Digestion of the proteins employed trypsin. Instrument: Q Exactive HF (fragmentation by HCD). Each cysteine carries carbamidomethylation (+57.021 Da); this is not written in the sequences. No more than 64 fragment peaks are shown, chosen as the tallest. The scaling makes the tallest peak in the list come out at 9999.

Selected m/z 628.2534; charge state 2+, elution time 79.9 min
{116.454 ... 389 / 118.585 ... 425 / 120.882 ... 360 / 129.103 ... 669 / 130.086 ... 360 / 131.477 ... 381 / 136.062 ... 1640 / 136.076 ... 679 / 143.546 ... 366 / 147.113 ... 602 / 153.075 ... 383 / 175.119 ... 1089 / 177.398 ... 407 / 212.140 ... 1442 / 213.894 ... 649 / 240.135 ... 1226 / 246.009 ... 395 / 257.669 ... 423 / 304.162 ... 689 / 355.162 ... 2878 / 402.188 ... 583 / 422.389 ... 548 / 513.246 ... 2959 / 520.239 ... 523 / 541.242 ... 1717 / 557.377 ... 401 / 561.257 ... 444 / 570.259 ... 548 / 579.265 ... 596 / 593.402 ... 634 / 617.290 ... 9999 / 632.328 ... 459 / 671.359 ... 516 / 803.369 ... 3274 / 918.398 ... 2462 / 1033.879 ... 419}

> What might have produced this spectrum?
#1 GS[Phospho]LDWPSEER (prob. 99%)

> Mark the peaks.
617.290 is y5, 803.369 is y6, 355.162 is b4-H3PO4, 918.398 is y7, 541.242 is b5-H3PO4, 240.135 is b3-H3PO4, 175.119 is y1, 304.162 is y2, 579.265 is prec-H3PO4++, 402.188 is y6++, 520.239 is y4

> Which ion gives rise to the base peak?
m/z 617.290 is due to y5, that is, the last 5 residues (PSEER), charge 1+.

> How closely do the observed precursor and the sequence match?
The error is +0.4 ppm, given a calculated m/z of 628.2532.

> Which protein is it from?
Centrosomal protein of 170 kDa protein B (CEP170B, Q9Y4F5), residues 1039 to 1048.